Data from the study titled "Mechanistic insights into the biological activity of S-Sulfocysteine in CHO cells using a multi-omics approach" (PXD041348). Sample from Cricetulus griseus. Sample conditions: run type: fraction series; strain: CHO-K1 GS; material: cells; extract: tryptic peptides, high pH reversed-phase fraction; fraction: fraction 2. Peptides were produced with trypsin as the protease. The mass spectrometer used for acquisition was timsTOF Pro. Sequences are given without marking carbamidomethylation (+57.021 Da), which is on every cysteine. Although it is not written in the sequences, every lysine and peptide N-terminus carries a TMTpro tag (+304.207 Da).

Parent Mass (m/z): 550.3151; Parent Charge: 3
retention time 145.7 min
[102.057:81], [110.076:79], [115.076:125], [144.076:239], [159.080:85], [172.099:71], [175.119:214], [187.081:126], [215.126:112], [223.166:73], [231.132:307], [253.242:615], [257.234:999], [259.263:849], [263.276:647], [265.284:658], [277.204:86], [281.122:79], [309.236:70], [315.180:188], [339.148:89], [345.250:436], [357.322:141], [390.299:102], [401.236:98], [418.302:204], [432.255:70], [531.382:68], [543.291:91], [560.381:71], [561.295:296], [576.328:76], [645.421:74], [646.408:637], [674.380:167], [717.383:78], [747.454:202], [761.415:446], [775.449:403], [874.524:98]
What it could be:
#1 LLDELSLEGVTR - very likely
Modified residues: only the fixed ones | Theoretical neutral mass: 1647.9368 Da | Precursor mass error: -8.1 ppm | Explained intensity: 30% | Cleavages seen: 9 of 11 | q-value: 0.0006 | Observed mass: 1647.923 Da
Matched peaks:
m/z 175.119: y1
m/z 390.299: a1
m/z 418.302: b1
m/z 432.255: y4
m/z 531.382: b2
m/z 543.291: y5-H2O
m/z 561.295: y5
m/z 646.408: b3
m/z 674.380: y6
m/z 747.454: a4
m/z 761.415: y7
m/z 775.449: b4